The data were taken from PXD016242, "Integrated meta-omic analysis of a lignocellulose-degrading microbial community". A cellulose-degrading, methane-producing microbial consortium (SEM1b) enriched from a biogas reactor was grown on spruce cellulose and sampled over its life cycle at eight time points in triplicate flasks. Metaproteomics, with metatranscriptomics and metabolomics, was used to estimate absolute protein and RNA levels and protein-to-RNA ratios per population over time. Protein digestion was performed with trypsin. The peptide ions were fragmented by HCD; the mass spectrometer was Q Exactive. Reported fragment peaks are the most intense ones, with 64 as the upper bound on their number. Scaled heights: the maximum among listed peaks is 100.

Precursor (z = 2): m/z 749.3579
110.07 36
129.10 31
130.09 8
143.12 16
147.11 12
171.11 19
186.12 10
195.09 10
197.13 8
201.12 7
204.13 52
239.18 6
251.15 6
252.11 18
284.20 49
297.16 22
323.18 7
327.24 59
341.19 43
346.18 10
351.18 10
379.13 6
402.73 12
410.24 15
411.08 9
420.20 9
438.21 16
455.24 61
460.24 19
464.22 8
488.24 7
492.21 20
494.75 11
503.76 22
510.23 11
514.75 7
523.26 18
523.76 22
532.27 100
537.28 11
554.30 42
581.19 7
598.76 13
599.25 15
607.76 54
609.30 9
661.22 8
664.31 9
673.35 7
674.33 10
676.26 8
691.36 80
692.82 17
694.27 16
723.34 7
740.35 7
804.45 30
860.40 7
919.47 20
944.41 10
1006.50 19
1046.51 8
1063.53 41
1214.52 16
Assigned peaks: 147.11 y1 +K, 204.13 y2 +G, 341.19 y3 +H, 455.24 y4 +N, 554.30 y5 +V, 691.36 y6 +H, 804.45 y7 +I, 402.73 y7++, 919.47 y8 +D, 460.24 y8++, 1006.50 y9 +S, 503.76 y9++, 1063.53 y10 +G, 532.27 y10++, 1214.52 y11 +C[Trioxidation], 607.76 y11++, 664.31 y12++ +I, 692.82 y13++ +G, 171.11 b2 +IG, 284.20 b3 +I, 492.21 b5 +C[Trioxidation]G, 694.27 b7 +SD, 944.41 b9 +IH, 129.10 y1-H2O, 130.09 y1-NH3, 186.12 y2-H2O, 323.18 y3-H2O, 438.21 y4-NH3, 537.28 y5-NH3, 674.33 y6-NH3, 494.75 y9-H2O++, 1046.51 y10-NH3, 523.26 y10-H2O++, 523.76 y10-NH3++, 598.76 y11-H2O++, 599.25 y11-NH3++, 676.26 b7-H2O, 143.12 a2, 464.22 a5, 740.35 prec-H2O++, 195.09 internal HG, 251.15 internal IH, 252.11 internal NH, 351.18 internal HVN, 379.13 internal GIC[Trioxidation]G, 411.08 internal C[Trioxidation]GSD, 488.24 internal HVNH, 110.07 Imm-H
Proposed peptides: {"IGIC[Trioxidation]GSDIHVNHGK": 0.90}
PTMs: trioxidation on C4
Theoretical neutral mass: 1496.7042 Da
Share of listed intensity explained: 85%
Bond coverage: 13 of 13
Protein match: Alcohol dehydrogenase GroES domain protein (Cthe_0388, A3DCE7)
Residues: 34-47
Observed mass: 1496.701 Da